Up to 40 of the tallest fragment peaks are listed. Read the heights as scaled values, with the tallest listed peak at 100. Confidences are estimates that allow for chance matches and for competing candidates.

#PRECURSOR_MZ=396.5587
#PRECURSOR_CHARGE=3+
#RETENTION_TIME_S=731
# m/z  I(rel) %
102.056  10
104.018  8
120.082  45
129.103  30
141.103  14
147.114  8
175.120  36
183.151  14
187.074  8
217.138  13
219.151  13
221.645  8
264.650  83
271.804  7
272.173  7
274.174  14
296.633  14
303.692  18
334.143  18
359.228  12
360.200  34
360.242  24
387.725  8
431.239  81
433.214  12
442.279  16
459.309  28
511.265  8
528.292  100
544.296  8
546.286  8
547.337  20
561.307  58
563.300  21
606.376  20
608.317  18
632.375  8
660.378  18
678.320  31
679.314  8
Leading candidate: KVFADVPAGQR
Chance of being right: 99%
Mods: none | Chemical formula: C53H86N16O15 | Theoretical neutral mass: 1186.6459 Da | Matched intensity: 55% | From protein: ABC transporter substrate-binding protein (C3Y92_12430, A0A4P6HMP0) | Measured neutral mass: 1186.654 Da | Residues the ladder does not order: K1-D5, G9-Q10
Peak annotations: y(1) +R at 175.120, y(3) +GQ at 360.200, y(4) +A at 431.239, y(5) +P at 528.292, y(5)^2 at 264.650, b(5) at 561.307, b(6) +V at 660.378, y(5)-NH3 at 511.265, AD internal at 187.074, FAD internal at 334.143, VFAD internal at 433.214, imm(F) at 120.082

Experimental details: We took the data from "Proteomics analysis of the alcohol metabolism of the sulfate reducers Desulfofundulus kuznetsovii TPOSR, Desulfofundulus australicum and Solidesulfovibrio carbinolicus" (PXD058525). Conditions of this sample: material: cells; genotype: wild type; treatment: electron donor: ethanol; dose: 20 mM; medium: sulfate basal medium with cobalt and vitamin B12; time: mid-exponential phase. The digestion used trypsin. Setup: Orbitrap Exploris 480, HCD.